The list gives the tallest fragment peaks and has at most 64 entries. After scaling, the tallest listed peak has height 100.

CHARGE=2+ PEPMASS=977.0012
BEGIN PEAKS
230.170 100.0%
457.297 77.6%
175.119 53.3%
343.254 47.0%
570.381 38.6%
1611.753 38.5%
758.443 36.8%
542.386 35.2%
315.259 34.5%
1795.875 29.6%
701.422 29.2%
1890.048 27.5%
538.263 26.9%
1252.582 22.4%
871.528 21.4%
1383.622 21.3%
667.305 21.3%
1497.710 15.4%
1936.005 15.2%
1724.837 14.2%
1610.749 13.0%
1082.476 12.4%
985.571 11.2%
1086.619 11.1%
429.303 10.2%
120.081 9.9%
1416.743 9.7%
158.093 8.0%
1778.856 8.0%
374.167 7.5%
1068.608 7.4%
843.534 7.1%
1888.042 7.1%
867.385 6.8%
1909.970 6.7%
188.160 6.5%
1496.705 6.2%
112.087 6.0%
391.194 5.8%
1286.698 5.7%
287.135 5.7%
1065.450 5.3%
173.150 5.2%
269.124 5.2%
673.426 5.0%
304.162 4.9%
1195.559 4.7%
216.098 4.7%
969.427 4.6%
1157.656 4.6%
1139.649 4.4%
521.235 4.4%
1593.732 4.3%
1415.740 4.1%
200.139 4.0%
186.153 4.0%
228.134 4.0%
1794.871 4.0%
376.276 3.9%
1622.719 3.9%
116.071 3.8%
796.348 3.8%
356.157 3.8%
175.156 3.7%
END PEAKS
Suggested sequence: (tmt)-LNIMGINTAEEFSER
Confidence: secure
Chemical formula: C81[13C]4H138N21[15N]O28S
Monoisotopic mass: 1951.9876 Da
Precursor mass error: +0.1 ppm
Bond coverage: 14 of 14
Protein match: HPr kinase/phosphorylase (hprK, P60700)
Protein's organism: Staphylococcus aureus
Precursor neutral mass: 1951.988 Da
Order taken from the database: none
Peaks accounted for: cleaved tag 230.170 | b2+ 457.297 | y1+ 175.119 | b1+ 343.254 | b3+ 570.381 | b5+ 758.443 | a3+ 542.386 | a1+ 315.259 | b4+ 701.422 | y4+ 538.263 | y11+ 1252.582 | b6+ 871.528 | y12+ 1383.622 | y5+ 667.305 | y14+ 1610.749 | y9+ 1082.476 | b7+ 985.571 | b8+ 1086.619 | a2+ 429.303 | immonium F 120.081 | y1-NH3+ 158.093 | y3-NH3+ 374.167 | b8-H2O+ 1068.608 | a6+ 843.534 | y7+ 867.385 | y13+ 1496.705 | immonium R-NH3 112.087 | y3+ 391.194 | b10+ 1286.698 | y2-NH3+ 287.135 | y9-NH3+ 1065.450 | a4+ 673.426 | y2+ 304.162 | y10+ 1195.559 | NT internal 216.098 | b9+ 1157.656 | b9-H2O+ 1139.649 | y4-NH3+ 521.235 | y14-NH3+ 1593.732 | b11+ 1415.740 | NI-CO internal 200.139 | NI internal 228.134 | y6+ 796.348

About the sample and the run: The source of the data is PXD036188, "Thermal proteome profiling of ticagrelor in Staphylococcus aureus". The biological source of the sample is Staphylococcus aureus. Sample details: tmt mix: ticagrelor doses and temperatures (2D thermal proteome profiling). Enzyme used for proteolysis: trypsin. Measurements were performed with Q Exactive as the instrument.